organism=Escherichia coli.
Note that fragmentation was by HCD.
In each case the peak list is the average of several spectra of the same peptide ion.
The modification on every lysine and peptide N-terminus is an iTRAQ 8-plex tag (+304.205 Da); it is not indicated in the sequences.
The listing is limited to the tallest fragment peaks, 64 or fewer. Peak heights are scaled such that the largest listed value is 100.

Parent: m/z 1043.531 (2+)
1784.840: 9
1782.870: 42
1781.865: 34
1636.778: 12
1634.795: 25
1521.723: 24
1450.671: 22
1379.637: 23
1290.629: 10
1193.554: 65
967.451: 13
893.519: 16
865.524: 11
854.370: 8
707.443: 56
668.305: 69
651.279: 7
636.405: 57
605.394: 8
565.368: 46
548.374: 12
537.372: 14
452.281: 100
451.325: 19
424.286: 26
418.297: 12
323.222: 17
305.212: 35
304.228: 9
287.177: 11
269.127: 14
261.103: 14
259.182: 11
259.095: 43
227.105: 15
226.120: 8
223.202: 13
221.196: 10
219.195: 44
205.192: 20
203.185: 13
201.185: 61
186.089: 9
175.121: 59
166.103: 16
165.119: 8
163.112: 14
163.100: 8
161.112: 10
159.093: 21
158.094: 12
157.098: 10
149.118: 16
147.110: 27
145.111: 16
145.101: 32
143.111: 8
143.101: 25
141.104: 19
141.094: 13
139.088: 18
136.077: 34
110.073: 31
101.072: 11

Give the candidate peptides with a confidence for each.
1. FLAAWPEIADNYSER (very high)

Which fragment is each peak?
imm Y	136.077
y1-NH3	158.094
imm W	159.093
y1	175.121
int. PE	227.105
whole tag	305.212
a1	424.286
b1	452.281
a2	537.372
b2	565.368
b3	636.405
y5-NH3	651.279
y5	668.305
b4	707.443
y7	854.370
a5	865.524
b5	893.519
y8	967.451
y10	1193.554
y11	1379.637
y12	1450.671
y13	1521.723
y14	1634.795

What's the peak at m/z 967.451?
The m/z 967.451 peak is y8, meaning the last 8 residues (IADNYSER), charge 1+.